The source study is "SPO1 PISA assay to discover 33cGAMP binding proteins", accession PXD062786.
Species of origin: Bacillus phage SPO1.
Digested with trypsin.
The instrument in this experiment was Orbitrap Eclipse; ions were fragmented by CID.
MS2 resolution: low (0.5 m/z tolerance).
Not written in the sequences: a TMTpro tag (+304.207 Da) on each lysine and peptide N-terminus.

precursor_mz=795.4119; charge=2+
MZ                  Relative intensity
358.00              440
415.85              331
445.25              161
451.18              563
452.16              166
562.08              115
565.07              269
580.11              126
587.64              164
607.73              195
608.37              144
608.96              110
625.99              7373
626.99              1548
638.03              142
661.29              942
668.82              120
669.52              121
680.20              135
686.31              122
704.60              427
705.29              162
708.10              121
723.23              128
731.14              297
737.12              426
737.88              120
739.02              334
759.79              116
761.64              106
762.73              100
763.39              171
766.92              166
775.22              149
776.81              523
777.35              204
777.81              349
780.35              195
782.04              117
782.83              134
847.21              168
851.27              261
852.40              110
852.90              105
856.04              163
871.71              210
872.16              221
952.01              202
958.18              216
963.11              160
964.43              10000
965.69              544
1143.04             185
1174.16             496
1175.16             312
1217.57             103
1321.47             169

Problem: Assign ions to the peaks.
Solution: {"415.85": "y(3)", "625.99": "y(5)", "739.02": "y(6)", "737.12": "b(4)", "851.27": "b(5)", "964.43": "b(6)", "661.29": "b(9)^2+", "626.99": "y(5) iso1", "852.40": "b(5) iso1"}

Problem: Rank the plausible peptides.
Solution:
* EGFVNIPIM[+15.9949]SY, confident